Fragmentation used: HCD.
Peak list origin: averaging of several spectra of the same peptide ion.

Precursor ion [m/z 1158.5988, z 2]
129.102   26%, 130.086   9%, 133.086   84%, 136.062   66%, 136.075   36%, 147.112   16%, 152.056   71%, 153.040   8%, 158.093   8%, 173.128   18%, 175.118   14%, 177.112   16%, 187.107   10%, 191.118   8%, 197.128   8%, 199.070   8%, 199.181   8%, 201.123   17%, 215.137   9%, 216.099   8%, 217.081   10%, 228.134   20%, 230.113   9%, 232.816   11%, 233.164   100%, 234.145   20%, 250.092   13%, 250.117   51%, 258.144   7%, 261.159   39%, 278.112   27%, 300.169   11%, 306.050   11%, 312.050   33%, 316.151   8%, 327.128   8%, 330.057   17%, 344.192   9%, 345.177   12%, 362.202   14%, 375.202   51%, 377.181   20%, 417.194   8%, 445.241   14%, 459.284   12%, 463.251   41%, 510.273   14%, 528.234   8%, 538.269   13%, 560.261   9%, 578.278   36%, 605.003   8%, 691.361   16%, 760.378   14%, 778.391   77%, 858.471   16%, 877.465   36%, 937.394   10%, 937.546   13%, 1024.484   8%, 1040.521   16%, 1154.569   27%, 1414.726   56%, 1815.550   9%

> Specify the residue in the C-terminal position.
K = lysine.

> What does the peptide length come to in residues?
19 amino acid residues.

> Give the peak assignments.
147.112 is y1 | 234.145 is y2 | 362.202 is y3 | 463.251 is y4 | 578.278 is y5 | 691.361 is y6 | 778.391 is y7 | 877.465 is y8 | 1040.521 is y9 | 1154.569 is y10 | 1414.726 is y12 | 129.102 is y1-H2O | 130.086 is y1-NH3 | 344.192 is y3-H2O | 345.177 is y3-NH3 | 445.241 is y4-H2O | 560.261 is y5-H2O | 760.378 is y7-H2O | 199.070 is b2-CH4SO | 316.151 is int. SLD | 375.202 is int. FLN | 377.181 is int. NYV | 417.194 is int. SLDT | 538.269 is int. FLNY | 136.075 is immonium Y

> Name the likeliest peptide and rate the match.
M(ox)DKLLERFLNYVSLDTQSK
Probability correct: 98%

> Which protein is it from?
Peptidase T (pepT, P29745), residues 1 to 19.

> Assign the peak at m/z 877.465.
Assignment for m/z 877.465: y8, i.e. the last 8 residues (VSLDTQSK), charge 1+.

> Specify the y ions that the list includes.
y1, y2, y3, y4, y5, y6, y7, y8, y9, y10 and y12.